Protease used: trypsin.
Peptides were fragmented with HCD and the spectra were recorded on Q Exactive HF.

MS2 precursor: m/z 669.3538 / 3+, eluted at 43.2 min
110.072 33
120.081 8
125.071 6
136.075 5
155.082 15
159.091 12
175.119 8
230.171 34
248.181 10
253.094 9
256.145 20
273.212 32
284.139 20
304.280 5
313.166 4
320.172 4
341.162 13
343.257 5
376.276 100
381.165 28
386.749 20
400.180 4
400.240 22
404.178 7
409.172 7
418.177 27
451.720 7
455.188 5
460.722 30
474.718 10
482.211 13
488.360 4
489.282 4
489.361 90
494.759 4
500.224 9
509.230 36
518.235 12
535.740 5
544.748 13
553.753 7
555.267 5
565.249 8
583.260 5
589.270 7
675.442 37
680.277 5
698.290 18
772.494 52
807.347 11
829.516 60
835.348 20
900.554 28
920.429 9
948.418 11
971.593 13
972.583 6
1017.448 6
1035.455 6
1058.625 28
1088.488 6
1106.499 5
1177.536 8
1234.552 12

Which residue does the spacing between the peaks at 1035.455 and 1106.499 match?
Spacing 71.044 -> alanine (A), residue mass 71.037.

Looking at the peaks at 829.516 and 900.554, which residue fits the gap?
The observed gap, 71.038, agrees with the residue mass of alanine (A), 71.037.

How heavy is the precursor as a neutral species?
2005.040 Da, found by subtracting 1.00728 from the m/z and multiplying the difference by 3.

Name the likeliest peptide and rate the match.
[+229.1629]-C[+47.9847]TTDHISAAGPWLK[+229.1629]
Confidence in the match: fairly high, 90%
Alternatives: none

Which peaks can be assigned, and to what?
{"110.072": "immonium H", "155.082": "internal-GP", "159.091": "immonium W", "230.171": "cleaved tag", "253.094": "internal-DH", "256.145": "internal-PW-CO", "284.139": "internal-PW", "341.162": "internal-GPW", "376.276": "y1", "381.165": "b1", "386.749": "y4²⁺", "409.172": "b5-H2O²⁺", "418.177": "b5²⁺", "455.188": "internal-TTDH", "474.718": "b6²⁺", "482.211": "b2", "489.361": "y2", "509.230": "b7-H2O²⁺", "518.235": "b7²⁺", "544.748": "b8-H2O²⁺", "553.753": "b8²⁺", "555.267": "a3", "565.249": "b3-H2O", "583.260": "b3", "589.270": "b9²⁺", "675.442": "y3", "680.277": "b4-H2O", "698.290": "b4", "772.494": "y4", "807.347": "a5", "829.516": "y5", "835.348": "b5", "900.554": "y6", "971.593": "y7", "1017.448": "b7-H2O", "1035.455": "b7", "1058.625": "y8", "1088.488": "b8-H2O", "1106.499": "b8", "1177.536": "b9", "1234.552": "b10"}

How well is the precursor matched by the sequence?
+2.5 ppm, based on a calculated m/z of 669.3521.